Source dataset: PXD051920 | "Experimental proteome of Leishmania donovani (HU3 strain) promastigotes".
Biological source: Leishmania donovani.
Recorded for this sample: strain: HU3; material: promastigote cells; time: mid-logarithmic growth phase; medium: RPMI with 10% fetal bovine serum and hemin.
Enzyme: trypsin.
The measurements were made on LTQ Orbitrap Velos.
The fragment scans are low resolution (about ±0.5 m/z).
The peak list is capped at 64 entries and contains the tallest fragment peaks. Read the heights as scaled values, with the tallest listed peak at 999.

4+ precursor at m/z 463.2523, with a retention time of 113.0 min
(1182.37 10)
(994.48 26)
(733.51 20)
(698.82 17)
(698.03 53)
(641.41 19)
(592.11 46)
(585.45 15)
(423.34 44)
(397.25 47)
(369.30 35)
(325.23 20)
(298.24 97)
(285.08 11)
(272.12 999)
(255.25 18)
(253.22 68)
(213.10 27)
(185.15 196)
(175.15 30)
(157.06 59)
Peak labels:
y1: 175.15
b2: 185.15
y2: 272.12
b3: 298.24
b6: 585.45
Leading candidate: LALVGMPEHAHPPLDPR [0.90]
Bonds covered: 5 of 16
Protein match: Alcohol dehydrogenase GroES-like domain family protein (CGC20_18380, A0A3Q8IEG7)